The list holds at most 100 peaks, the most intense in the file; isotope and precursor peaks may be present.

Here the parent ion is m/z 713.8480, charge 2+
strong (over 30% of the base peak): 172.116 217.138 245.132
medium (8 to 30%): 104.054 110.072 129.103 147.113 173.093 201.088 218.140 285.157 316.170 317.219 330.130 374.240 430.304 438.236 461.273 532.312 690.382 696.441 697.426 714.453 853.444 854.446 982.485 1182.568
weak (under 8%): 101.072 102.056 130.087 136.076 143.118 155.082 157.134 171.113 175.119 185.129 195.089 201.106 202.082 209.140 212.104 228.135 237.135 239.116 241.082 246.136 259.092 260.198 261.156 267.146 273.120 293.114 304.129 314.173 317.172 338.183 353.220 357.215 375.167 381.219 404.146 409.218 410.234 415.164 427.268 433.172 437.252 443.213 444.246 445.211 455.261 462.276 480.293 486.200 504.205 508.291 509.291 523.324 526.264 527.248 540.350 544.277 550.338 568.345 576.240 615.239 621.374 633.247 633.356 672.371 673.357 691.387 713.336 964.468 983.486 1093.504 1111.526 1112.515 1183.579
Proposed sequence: MLAEEYGTASNIK - confident
Mods: none
Elemental formula: C61H99N15O22S
Error: +0.3 ppm
Matched intensity: 63%
Backbone bonds with an ion: 11 of 12
Residues whose order the peaks leave open: M1-L2
Annotated peaks:
ion	m/z
a2	217.138
b2	245.132
y7	690.382
internal AE	201.088
immonium M	104.054
y8	853.444
b3	316.170
y4	461.273
y1-H2O	129.103
y11	1182.568
y1	147.113
y9	982.485
internal TA	173.093
internal AEE	330.130
y5	532.312
a2 isotope	218.140
y3	374.240
y8 isotope	854.446
y10	1111.526
y2	260.198
y7 isotope	691.387
immonium Y	136.076
y11 isotope	1183.579
internal LA	185.129
y1-NH3	130.087
internal EE	259.092
y6	633.356
y9 isotope	983.486
internal SN	202.082
b2 isotope	246.136
y9-H2O	964.468
y3-NH3	357.215
internal LA-CO	157.134
b3 isotope	317.172
y4 isotope	462.276
internal EE-H2O	241.082
y7-NH3	673.357
b4	445.211
immonium E	102.056
y4-NH3	444.246
internal EY	293.114
internal LAE	314.173
internal ASN	273.120
internal TA-H2O	155.082
internal NI	228.135
y7-H2O	672.371
internal LAEE	443.213

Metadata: Sample origin: Neurospora crassa. Recorded for this sample: strain: FGSC 2489; genotype: wild type; medium: Vogel's salts, pre-grown on 2% sucrose; treatment: D-xylose; dose: 2 mM; time: 2 minute. Enzyme used for proteolysis: trypsin. For these measurements the instrument was Q Exactive.